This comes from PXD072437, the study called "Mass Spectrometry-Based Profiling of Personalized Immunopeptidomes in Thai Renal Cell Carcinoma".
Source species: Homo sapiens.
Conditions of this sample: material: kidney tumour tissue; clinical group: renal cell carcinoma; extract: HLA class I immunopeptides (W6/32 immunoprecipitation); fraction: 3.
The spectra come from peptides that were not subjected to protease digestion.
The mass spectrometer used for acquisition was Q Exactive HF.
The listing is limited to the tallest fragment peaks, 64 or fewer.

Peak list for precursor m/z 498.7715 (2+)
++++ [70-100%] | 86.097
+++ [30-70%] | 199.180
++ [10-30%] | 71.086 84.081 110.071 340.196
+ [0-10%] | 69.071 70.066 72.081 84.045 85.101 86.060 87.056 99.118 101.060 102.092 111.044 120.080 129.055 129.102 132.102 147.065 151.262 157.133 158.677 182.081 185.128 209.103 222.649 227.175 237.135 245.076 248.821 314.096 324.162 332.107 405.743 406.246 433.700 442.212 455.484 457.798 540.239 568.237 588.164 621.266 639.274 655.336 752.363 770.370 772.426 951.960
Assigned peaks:
132.102	y1 +L
340.196	y3 +HA
655.336	y6 +ESV
770.370	y7 +D
227.175	b2 +LI
185.128	y2-H2O
752.363	y7-H2O
199.180	a2
209.103	int. HA
237.135	int. VH
245.076	int. DE
314.096	int. DES-H2O
332.107	int. DES
72.081	immonium V
84.045	immonium E-H2O
86.097	immonium L/I
110.071	immonium H
Rank 1: LIDESVHAL, probability 90%
Matched intensity: 65% | Bond coverage: 4 of 8 | Source protein: Phosphatidylinositol 3-kinase catalytic subunit type 3 (PIK3C3, Q8NEB9) | Residues: 862-870 | Species: Homo sapiens